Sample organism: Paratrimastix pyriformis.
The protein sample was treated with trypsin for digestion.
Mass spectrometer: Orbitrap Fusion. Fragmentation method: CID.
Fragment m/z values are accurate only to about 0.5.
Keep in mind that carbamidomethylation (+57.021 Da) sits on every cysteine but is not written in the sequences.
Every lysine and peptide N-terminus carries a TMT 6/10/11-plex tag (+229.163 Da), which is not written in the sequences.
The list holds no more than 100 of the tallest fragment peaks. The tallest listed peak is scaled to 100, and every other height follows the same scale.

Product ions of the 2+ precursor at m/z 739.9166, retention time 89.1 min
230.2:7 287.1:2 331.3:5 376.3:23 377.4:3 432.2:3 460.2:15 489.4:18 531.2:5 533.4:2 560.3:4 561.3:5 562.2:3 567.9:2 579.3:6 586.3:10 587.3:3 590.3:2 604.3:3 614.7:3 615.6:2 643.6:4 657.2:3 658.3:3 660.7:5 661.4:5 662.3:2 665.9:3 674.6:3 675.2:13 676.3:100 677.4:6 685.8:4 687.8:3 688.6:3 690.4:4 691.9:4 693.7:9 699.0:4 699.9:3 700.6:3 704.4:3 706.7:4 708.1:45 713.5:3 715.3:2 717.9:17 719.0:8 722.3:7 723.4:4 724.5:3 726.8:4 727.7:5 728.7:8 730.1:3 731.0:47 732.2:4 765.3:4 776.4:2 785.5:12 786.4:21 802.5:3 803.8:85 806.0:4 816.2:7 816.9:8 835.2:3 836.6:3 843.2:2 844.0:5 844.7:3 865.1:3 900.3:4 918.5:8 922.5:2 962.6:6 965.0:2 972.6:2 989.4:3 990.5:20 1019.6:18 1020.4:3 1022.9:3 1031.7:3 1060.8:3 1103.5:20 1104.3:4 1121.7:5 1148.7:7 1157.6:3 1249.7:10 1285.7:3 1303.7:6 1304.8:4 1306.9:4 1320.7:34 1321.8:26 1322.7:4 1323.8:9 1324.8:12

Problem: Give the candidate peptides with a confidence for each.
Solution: TETDQWLK (firm)

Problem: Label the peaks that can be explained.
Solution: 331.3 (b1); 376.3 (y1); 377.4 (y1 iso1); 432.2 (a2); 460.2 (b2); 489.4 (y2); 533.4 (a3); 561.3 (b3); 675.2 (y3); 676.3 (b4); 677.4 (b4 iso1); 731.0 (precursor-H2O++); 776.4 (a5); 785.5 (y4-H2O); 786.4 (y4-NH3 or b5-H2O); 918.5 (y5); 990.5 (b6); 1019.6 (y6); 1020.4 (y6 iso1); 1103.5 (b7)

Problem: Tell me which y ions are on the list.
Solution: y1, y2, y3, y5 and y6.

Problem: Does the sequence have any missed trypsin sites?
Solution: Zero.